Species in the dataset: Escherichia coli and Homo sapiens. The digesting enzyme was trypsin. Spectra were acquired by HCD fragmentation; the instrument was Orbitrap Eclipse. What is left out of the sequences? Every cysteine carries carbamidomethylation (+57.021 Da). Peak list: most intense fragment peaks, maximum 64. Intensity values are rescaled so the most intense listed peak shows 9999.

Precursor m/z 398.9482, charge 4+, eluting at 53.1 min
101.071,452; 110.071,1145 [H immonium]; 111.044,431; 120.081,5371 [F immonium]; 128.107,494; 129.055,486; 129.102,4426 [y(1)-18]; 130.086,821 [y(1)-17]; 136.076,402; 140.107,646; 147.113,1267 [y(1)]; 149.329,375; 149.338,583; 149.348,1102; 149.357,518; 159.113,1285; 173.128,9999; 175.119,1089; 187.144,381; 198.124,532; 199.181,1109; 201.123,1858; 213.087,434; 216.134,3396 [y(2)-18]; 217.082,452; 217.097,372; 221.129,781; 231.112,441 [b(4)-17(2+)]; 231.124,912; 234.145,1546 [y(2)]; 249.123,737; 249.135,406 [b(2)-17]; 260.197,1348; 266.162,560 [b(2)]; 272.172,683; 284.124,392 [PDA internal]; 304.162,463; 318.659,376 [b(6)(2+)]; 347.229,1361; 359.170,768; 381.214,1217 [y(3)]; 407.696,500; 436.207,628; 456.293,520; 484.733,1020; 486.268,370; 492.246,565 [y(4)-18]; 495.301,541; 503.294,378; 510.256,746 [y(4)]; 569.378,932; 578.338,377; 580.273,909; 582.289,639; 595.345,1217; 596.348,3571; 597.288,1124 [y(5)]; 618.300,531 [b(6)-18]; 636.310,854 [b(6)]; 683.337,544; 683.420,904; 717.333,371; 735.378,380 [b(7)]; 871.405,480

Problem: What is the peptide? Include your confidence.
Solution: KHPDASVNFSEFSK (99%)